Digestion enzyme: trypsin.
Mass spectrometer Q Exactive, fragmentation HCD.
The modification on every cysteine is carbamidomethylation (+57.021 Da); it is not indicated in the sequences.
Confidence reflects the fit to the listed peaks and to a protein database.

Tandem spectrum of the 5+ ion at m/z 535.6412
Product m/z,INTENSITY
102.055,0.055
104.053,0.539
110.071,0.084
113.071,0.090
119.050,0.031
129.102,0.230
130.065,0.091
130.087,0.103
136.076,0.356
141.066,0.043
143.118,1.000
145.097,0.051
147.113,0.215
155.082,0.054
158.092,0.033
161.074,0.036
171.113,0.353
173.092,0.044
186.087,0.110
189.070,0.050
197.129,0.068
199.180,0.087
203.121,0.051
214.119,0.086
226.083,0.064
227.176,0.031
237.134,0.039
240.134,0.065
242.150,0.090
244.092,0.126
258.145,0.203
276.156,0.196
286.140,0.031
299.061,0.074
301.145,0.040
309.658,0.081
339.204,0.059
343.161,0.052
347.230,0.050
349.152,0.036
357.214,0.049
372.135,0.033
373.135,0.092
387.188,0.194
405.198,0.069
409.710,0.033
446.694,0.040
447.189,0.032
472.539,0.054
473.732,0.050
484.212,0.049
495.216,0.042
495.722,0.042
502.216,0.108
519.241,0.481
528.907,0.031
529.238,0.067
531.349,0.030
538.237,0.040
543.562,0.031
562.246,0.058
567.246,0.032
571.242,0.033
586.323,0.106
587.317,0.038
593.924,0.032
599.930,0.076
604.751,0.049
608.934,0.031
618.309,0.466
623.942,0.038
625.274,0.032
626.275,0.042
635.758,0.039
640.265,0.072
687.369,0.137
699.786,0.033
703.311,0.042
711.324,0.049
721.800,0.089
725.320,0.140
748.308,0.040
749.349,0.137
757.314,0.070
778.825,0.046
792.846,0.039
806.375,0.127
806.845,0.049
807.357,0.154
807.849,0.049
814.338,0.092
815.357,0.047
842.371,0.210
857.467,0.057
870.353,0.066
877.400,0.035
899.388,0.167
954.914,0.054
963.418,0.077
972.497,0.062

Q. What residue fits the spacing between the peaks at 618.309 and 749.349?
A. The residue mass of methionine (M) is 131.040, which matches the gap of 131.040.

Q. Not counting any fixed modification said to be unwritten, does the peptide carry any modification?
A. No, none to report.

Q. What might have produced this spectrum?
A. GLATEGKDHCHGWYANAGMVNEEK
Reliability: 99%

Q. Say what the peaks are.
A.
143.118 a2
104.053 immonium M
519.241 y4
618.309 y5
136.076 immonium Y
171.113 b2
129.102 y1-H2O
147.113 y1
842.371 b15++
258.145 y2-H2O
276.156 y2
387.188 y3-H2O
899.388 b16++
725.320 b13++
749.349 y6
806.375 y7
244.092 int(NE)
186.087 int(AN)
502.216 y4-NH3
130.087 y1-NH3
373.135 int(NEE)
242.150 b3
214.119 int(VN)
110.071 immonium H
309.658 y5++
963.418 b18++
599.930 b16+++
405.198 y3
226.083 int(NE-H2O)
102.055 immonium E
954.914 b18-NH3++
155.082 int(AT-H2O)
343.161 int(VNE)
145.097 int(AT-CO)
189.070 int(GM)
806.845 b14++
173.092 int(AT)
301.145 y5-NH3++
538.237 b14+++
349.152 int(YAN)
161.074 int(GM-CO)
877.400 y8
158.092 int(AN-CO)
Another precursor seems to contribute: VDGITPDNLK (2+), giving y5 586.323, y6 687.369, y8 857.467, y9 972.497